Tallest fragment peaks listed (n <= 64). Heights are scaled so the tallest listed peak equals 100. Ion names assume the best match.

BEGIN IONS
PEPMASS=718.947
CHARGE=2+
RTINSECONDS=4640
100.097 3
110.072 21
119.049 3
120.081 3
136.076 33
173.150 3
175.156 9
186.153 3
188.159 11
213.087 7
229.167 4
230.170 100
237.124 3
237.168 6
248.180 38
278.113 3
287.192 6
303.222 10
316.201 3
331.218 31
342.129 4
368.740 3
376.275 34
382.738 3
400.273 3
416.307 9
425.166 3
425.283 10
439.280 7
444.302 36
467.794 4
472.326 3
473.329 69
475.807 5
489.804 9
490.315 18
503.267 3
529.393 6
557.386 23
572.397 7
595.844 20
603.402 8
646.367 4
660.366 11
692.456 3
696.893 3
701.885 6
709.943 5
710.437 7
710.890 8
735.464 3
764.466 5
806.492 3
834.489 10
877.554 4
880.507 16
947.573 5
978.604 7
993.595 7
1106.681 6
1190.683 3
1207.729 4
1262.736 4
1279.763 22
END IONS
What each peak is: imm(Y) at 136.08, intact tag at 230.17, a1 at 303.22, b1 at 331.22, y1 at 376.28, a2 at 416.31, b2 at 444.30, y2 at 490.32, a3 at 529.39, b3 at 557.39, y3 at 603.40, parent-H2O^2+ at 709.94, parent-NH3^2+ at 710.44, a5 at 806.49, b5 at 834.49, y5 at 880.51, b6 at 947.57, y6 at 993.60, y7 at 1106.68
Possible sequences:
  [TMT6plex]-TLIYNLNK[TMT6plex], firm
Modifications: a TMT 6/10/11-plex tag on the N-terminus and a TMT 6/10/11-plex tag on K8; Calculated mass: 1435.8804 Da; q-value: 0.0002; Protein: Ig-like domain-containing protein (G3MZE0); Position in protein: 48-55; Protein's organism: Bos taurus; Observed mass: 1435.879 Da

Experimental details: The sample was taken from Bos taurus. Conditions of this sample: material: serum. Digestion: trypsin. The instrument used was Q Exactive.